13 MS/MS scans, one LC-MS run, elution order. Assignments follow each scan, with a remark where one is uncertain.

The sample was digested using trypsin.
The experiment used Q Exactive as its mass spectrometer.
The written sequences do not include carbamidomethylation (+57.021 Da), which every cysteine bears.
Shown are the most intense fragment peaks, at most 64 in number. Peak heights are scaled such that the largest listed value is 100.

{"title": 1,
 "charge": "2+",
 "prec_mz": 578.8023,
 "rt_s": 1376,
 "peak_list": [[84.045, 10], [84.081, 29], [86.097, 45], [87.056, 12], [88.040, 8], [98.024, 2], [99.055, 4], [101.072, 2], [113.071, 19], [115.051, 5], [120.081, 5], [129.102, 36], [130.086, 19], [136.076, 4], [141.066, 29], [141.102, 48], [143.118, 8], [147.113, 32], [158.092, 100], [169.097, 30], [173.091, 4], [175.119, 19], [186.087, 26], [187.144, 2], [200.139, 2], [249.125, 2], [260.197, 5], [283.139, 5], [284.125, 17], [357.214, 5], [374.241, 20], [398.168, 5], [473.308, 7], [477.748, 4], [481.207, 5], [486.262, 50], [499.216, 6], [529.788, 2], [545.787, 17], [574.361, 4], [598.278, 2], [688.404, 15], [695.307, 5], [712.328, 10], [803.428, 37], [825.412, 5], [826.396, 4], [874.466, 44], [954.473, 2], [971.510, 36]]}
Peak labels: y1 147.113, y2 260.197, y3 374.241, y4 473.308, y5 574.361, y6 688.404, y7 803.428, y8 874.466, y9 971.510, y9^2+ 486.262, b2 186.087, b3 283.139, y1-H2O 129.102, y1-NH3 130.086, y3-NH3 357.214, y9-NH3^2+ 477.748, a1 87.056, a2 158.092, int. AP-CO 141.102, int. AP 169.097, int. PAD 284.125, int. PADN 398.168, int. PADNT 499.216, immonium K-NH3 84.081, immonium L/I 86.097, immonium D 88.040
First choice: NAPADNTVNIK (0.99)
Mods: none; Elemental formula: C48H81N15O18; Order not fixed by the main ion series: N1-A2

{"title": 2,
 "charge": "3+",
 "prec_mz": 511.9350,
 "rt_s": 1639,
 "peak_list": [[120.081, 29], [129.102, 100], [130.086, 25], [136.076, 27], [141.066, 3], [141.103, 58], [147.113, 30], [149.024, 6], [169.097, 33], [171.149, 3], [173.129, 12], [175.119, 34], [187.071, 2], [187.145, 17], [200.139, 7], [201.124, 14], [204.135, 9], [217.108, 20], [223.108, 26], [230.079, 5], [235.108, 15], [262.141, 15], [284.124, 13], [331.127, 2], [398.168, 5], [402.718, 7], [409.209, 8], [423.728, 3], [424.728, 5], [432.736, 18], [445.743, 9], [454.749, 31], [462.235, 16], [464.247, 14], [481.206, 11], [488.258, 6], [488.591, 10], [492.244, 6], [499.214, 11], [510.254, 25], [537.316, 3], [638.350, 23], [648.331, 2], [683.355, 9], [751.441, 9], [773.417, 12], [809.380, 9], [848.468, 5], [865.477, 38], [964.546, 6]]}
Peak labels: y1 147.113, y2 262.141, y3 409.209, y4 510.254, y5 638.350, y6 751.441, y7 865.477, y8 964.546, y12^2+ 683.355, y13^3+ 488.258, b2 169.097, y1-H2O 129.102, y1-NH3 130.086, y4-H2O 492.244, y7-NH3^2+ 424.728, a2 141.103, int. PAD 284.124, int. DNT 331.127, int. PADN 398.168, int. PADNT 499.214, immonium F 120.081, y13^3+ isotope 488.591
First choice: APADNTVNIKTFDK (0.99)
Mods: none; Elemental formula: C67H108N18O23; Order not fixed by the main ion series: A3-T6

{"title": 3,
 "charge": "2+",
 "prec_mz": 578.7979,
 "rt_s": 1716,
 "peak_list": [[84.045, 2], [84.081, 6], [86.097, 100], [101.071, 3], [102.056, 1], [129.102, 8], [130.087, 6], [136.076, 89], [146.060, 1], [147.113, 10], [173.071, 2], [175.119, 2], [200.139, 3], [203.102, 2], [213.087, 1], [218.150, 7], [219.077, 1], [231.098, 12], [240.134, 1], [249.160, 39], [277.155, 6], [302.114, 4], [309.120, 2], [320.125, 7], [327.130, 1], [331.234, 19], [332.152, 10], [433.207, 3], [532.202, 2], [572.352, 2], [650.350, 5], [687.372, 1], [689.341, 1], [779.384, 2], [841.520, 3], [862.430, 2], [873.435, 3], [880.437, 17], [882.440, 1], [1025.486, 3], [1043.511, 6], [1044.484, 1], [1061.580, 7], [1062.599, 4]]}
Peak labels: y1 147.113, y2 218.150, y3 331.234, y5 650.350, y7 880.437, y8 1043.511, b2 277.155, y1-H2O 129.102, y1-NH3 130.087, y2-H2O 200.139, y7-H2O 862.430, y8-H2O 1025.486, a2 249.160, int. TE-CO 203.102, int. TE-H2O 213.087, int. TE 231.098, int. TW[Dioxidation]-H2O 302.114, int. TW[Dioxidation] 320.125, int. TW[Dioxidation]L 433.207, immonium E-H2O 84.045, immonium K-NH3 84.081, immonium L/I 86.097, immonium E 102.056, immonium Y 136.076
First choice: IYTETW[Dioxidation]LAK (0.90)
Mods: dioxidation on W6; Elemental formula: C54H81N11O17; Order not fixed by the main ion series: T3-E4, T5-W6

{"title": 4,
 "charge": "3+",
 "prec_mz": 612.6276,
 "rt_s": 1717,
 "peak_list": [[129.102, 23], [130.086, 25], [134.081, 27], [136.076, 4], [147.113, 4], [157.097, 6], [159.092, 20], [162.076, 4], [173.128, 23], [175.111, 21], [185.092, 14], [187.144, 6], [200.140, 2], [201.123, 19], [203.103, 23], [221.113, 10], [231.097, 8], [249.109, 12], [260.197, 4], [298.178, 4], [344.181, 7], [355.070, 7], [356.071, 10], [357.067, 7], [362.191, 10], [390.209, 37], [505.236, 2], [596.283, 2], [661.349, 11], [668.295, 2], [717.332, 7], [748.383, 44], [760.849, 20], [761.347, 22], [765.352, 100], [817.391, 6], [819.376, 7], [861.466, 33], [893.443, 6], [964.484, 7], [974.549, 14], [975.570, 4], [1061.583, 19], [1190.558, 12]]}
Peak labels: y4 390.209, y5 505.236, y6 668.295, y7 765.352, y8 893.443, y9 964.484, y13^2+ 717.332, y14^2+ 760.849, y15^2+ 817.391, b2 203.103, b2-H2O 185.092, b3-H2O 298.178, immonium Y 136.076, immonium W 159.092, y14^2+ isotope 761.347
First choice: TTISGW[Dioxidation]GHAKPYDAGSR (0.60)

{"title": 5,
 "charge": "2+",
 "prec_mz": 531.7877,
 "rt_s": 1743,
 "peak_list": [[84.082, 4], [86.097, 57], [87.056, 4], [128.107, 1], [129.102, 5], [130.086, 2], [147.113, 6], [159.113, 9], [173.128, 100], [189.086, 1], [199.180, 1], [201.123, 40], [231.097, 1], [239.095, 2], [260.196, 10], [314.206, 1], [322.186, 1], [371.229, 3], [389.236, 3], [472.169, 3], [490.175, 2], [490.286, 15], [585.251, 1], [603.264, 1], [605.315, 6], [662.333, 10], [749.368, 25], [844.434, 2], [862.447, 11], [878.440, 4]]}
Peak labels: y1 147.113, y2 260.196, y3 389.236, y4 490.286, y5 605.315, y6 662.333, y7 749.368, y8 862.447, b2 201.123, b3 314.206, y1-H2O 129.102, y1-NH3 130.086, y3-H2O 371.229, y8-H2O 844.434, a2 173.128, int. TE 231.097, immonium K-NH3 84.082, immonium L/I 86.097
First choice: SLLSGN[Deamidated]TELK (0.99)
Mods: deamidation on N6; Elemental formula: C45H79N11O18; Order not fixed by the main ion series: S1-L2

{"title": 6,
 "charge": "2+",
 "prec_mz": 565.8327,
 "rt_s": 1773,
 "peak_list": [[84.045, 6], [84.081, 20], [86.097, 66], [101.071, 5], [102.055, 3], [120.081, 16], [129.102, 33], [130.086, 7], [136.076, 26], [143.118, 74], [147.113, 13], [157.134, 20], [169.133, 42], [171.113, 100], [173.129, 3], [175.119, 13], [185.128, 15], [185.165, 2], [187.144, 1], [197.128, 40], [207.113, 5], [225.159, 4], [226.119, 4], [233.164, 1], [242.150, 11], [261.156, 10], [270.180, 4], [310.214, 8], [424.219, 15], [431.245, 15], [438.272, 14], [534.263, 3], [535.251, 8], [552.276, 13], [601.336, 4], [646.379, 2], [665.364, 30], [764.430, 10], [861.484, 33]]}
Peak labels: y1 147.113, y2 261.156, y3 424.219, y4 552.276, y5 665.364, y6 764.430, y7 861.484, y7^2+ 431.245, b2 171.113, b3 270.180, y1-H2O 129.102, y1-NH3 130.086, y4-NH3 535.251, a2 143.118, int. VP-CO 169.133, int. VP 197.128, int. IQ 242.150, int. PVI 310.214, int. PVIQ 438.272, int. PVIQY 601.336, immonium Q-NH3 84.045, immonium K-NH3 84.081, immonium L/I 86.097, immonium Q 101.071, immonium Y 136.076
First choice: AVVPVIQYNK (0.99)
Mods: none; Elemental formula: C53H87N13O14; Order not fixed by the main ion series: A1-V2

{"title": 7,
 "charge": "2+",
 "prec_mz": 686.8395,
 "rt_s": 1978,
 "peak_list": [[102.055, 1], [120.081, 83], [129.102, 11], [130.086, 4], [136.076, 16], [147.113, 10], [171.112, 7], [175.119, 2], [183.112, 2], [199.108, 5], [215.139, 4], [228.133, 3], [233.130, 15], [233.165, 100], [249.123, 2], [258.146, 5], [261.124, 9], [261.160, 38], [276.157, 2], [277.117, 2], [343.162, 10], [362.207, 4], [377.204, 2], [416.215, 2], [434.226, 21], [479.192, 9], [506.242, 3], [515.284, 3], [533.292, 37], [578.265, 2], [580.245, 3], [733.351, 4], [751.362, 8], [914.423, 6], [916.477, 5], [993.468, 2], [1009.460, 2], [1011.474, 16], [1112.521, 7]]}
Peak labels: y1 147.113, y2 276.157, y3 377.204, y4 434.226, y5 533.292, y6 751.362, y7 914.423, y8 1011.474, y8^2+ 506.242, y9 1112.521, b2 261.160, b3 362.207, y1-H2O 129.102, y1-NH3 130.086, y2-H2O 258.146, y4-H2O 416.215, y5-H2O 515.284, y6-H2O 733.351, y8-H2O 993.468, a2 233.165, int. TP-CO 171.112, int. TP 199.108, int. IT 215.139, int. PY-CO 233.130, int. PY 261.124, int. PYW[Dioxidation] 479.192, int. PYW[Dioxidation]V 578.265, immonium E 102.055, immonium F 120.081, immonium Y 136.076
First choice: FITPYW[Dioxidation]VGTEK (0.90)
Mods: dioxidation on W6; Elemental formula: C66H93N13O19; Order not fixed by the main ion series: F1-I2

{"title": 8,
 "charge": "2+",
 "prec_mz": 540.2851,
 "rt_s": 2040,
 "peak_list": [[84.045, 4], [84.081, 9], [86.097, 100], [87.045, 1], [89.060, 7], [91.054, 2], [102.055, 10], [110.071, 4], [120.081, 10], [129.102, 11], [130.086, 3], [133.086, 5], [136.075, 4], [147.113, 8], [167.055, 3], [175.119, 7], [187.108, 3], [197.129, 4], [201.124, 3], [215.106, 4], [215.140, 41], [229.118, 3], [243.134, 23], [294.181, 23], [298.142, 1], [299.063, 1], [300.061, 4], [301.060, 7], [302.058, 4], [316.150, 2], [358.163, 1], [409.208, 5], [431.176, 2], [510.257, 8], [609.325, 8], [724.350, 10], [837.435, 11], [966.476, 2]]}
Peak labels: y1 147.113, y2 294.181, y3 409.208, y4 510.257, y5 609.325, y6 724.350, y7 837.435, y8 966.476, b2 243.134, y1-H2O 129.102, y1-NH3 130.086, a2 215.140, int. VT 201.124, int. ID 229.118, int. DVT-H2O 298.142, int. DVT 316.150, int. EID 358.163, int. DVTD 431.176, immonium E-H2O 84.045, immonium K-NH3 84.081, immonium L/I 86.097, immonium E 102.055, immonium F 120.081
First choice: LEIDVTDFK (0.99)
Mods: none; Elemental formula: C49H78N10O17; Order not fixed by the main ion series: none

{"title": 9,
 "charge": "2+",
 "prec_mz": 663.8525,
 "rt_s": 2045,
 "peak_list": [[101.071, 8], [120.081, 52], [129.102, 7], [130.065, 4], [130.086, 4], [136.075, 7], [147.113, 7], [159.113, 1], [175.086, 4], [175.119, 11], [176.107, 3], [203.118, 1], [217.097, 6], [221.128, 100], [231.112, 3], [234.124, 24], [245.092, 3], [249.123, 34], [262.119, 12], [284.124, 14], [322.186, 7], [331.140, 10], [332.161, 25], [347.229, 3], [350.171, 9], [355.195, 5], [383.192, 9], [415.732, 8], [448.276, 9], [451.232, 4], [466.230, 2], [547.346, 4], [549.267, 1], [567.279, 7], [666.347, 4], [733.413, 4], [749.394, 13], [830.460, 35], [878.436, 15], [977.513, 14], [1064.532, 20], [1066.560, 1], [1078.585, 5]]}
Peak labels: y1 147.113, y3 347.229, y4 448.276, y5 547.346, y7 733.413, y8 830.460, y8^2+ 415.732, y9 977.513, y10 1078.585, b2 249.123, b3 350.171, y1-H2O 129.102, y1-NH3 130.086, b2-H2O 231.112, b3-H2O 332.161, a2 221.128, int. PAD 284.124, int. PADV 383.192, immonium F 120.081
First choice: TFTFPADVTTVK (0.99)
Mods: none; Elemental formula: C62H95N13O19; Order not fixed by the main ion series: T1-F2, A6-D7, T10-V11

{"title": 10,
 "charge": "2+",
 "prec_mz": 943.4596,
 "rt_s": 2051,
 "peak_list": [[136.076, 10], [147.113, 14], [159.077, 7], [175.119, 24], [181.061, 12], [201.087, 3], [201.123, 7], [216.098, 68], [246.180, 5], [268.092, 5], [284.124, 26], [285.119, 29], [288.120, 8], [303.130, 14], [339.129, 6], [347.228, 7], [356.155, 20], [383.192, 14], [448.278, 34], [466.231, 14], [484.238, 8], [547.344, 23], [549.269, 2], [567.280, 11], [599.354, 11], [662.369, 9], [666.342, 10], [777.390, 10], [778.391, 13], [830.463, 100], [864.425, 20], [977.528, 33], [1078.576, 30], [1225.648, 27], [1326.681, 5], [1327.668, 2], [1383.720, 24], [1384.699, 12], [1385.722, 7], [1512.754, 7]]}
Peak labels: y1 147.113, y2 246.180, y3 347.228, y4 448.278, y5 547.344, y6 662.369, y8 830.463, y9 977.528, y10 1078.576, y11 1225.648, y12 1326.681, y13 1383.720, y14 1512.754, b2 216.098, b3 303.130, b3-H2O 285.119, b4-H2O 356.155, int. SA 159.077, int. AE 201.087, int. VT 201.123, int. PAD 284.124, int. SAE 288.120, int. PADV 383.192, int. PADVT 484.238
First choice: SQSAEGTFTFPADVTTVK (0.99)
Mods: none; Elemental formula: C83H128N20O30; Order not fixed by the main ion series: S1-Q2, P11-A12

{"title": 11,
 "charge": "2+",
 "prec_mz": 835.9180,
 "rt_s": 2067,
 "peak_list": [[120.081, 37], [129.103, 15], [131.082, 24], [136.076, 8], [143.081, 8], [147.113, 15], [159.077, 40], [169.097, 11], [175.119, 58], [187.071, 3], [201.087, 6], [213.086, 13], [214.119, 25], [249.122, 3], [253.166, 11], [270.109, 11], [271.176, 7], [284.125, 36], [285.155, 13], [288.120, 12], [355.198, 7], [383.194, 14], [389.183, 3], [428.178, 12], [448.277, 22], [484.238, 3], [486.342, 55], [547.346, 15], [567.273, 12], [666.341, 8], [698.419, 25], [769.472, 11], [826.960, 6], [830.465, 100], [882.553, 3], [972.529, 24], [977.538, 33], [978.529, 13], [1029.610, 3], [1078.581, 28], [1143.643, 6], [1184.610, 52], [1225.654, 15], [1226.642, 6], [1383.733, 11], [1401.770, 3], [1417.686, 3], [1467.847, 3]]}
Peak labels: y1 147.113, y4 448.277, y5 547.346, y8 830.465, y9 977.538, y10 1078.581, y11 1225.654, y13 1383.733, b2 159.077, b3 288.120, y1-H2O 129.103, b3-H2O 270.109, b5-H2O 428.178, a2 131.082, int. PA 169.097, int. EG 187.071, int. AE 201.087, int. TF 249.122, int. PAD 284.125, int. PADV 383.194, int. PADVT 484.238, immonium F 120.081
First choice: SAEGTFTFPADVTTVK (0.99)
Mods: none; Elemental formula: C75H115N17O26; Order not fixed by the main ion series: S1-A2, G4-T5, P9-D11, T13-V15

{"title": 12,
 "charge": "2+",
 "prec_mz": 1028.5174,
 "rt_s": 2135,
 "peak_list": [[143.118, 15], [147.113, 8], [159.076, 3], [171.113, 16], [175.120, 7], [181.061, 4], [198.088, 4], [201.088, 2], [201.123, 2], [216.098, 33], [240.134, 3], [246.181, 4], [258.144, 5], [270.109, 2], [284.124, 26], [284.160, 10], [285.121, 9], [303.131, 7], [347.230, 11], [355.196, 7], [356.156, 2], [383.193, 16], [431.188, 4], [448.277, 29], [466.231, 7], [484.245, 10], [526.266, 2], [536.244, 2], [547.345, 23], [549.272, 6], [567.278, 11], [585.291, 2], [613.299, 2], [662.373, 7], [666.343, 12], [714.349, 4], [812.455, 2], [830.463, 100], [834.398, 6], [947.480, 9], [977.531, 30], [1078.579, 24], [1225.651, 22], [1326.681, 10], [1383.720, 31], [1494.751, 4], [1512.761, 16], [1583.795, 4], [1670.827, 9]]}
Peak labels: y1 147.113, y2 246.181, y3 347.230, y4 448.277, y5 547.345, y6 662.373, y8 830.463, y9 977.531, y10 1078.579, y11 1225.651, y13 1383.720, y14 1512.761, y15 1583.795, y16 1670.827, b2 171.113, b3 258.144, y8-H2O 812.455, y14-H2O 1494.751, b3-H2O 240.134, b6-H2O 526.266, a2 143.118, int. SA 159.076, int. SQ-H2O 198.088, int. AE 201.088, int. LS 201.123, int. SQ 216.098, int. PAD 284.124, int. SQS-H2O 285.121, int. SQS 303.131, int. PADV 383.193, int. PADVTT 585.291
First choice: GLSQSAEGTFTFPADVTTVK (0.99)
Mods: none; Elemental formula: C91H142N22O32; Order not fixed by the main ion series: G1-L2, G8-T9, P13-A14

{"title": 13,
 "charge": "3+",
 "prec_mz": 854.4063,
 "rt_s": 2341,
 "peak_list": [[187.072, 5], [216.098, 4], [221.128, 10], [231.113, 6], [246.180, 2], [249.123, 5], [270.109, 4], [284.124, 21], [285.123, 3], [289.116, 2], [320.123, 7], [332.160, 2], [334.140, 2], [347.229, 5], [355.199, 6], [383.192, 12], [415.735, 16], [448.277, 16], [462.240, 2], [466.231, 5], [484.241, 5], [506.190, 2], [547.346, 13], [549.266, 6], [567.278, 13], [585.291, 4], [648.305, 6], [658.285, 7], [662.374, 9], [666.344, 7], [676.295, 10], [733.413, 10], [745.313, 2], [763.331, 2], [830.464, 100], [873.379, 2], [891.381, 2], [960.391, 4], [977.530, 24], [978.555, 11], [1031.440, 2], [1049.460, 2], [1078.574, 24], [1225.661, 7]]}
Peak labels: y2 246.180, y3 347.229, y4 448.277, y5 547.346, y6 662.374, y7 733.413, y8 830.464, y8^2+ 415.735, y9 977.530, y10 1078.574, y11 1225.661, b2 187.072, b3 334.140, b5 506.190, b7 676.295, b8 763.331, b9 891.381, b11 1049.460, b7-H2O 658.285, b8-H2O 745.313, b9-H2O 873.379, b11-H2O 1031.440, int. SQ 216.098, int. TF-CO 221.128, int. TF-H2O 231.113, int. TF 249.123, int. PAD 284.124, int. FGD 320.123, int. PADV 383.192, int. PADVT 484.241, int. PADVTT 585.291
First choice: N[Deamidated]AFGDGLSQSAEGTFTFPADVTTVK (0.99)
Mods: deamidation on N1; Elemental formula: C113H169N27O41; Order not fixed by the main ion series: N1-A2, G4-D5, G6-L7, S10-A11, E12-T14, V24-K25